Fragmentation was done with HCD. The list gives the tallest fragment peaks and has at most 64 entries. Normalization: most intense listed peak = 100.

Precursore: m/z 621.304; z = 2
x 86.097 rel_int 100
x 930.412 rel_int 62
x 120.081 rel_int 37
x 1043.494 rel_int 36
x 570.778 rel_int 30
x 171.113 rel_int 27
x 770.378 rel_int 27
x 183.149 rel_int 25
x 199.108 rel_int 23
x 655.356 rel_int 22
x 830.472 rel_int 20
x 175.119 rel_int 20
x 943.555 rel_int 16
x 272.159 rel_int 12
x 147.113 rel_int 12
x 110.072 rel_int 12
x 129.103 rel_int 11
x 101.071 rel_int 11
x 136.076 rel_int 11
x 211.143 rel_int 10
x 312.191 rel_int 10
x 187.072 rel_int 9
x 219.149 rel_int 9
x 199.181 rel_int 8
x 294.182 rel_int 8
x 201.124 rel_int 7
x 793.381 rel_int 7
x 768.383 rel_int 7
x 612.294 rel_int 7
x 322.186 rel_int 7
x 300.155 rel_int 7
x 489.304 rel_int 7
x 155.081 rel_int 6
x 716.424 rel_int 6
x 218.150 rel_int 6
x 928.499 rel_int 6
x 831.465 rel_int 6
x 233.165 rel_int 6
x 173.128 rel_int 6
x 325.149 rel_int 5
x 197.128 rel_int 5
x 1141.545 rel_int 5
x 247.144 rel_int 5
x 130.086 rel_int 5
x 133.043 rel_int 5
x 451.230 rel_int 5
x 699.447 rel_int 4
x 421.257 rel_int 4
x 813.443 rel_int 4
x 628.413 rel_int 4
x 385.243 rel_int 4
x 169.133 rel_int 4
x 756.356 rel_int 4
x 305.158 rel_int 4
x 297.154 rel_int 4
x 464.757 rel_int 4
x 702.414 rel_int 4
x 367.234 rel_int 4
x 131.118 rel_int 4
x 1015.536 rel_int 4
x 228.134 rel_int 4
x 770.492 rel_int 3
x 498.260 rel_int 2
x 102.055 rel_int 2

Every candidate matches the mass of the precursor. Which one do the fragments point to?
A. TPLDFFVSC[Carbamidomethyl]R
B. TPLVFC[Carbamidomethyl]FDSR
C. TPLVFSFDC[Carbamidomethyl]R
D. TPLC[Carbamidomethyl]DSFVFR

Answer: D

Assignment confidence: confident
Annotated peaks: L/I immonium at 86.097, F immonium at 120.081, C(cam) immonium at 133.043, a2 at 171.113, y1 at 175.119, int(PL-CO) at 183.149, b2 at 199.108, int(PL) at 211.143, int(FV-CO) at 219.149, int(FV) at 247.144, b3-H2O at 294.182, y2-NH3 at 305.158, b3 at 312.191, y2 at 322.186, y3 at 421.257, y9^2+ at 570.778, p-H2O^2+ at 612.294, y5 at 655.356, y6 at 770.378, y7 at 930.412, y8 at 1043.494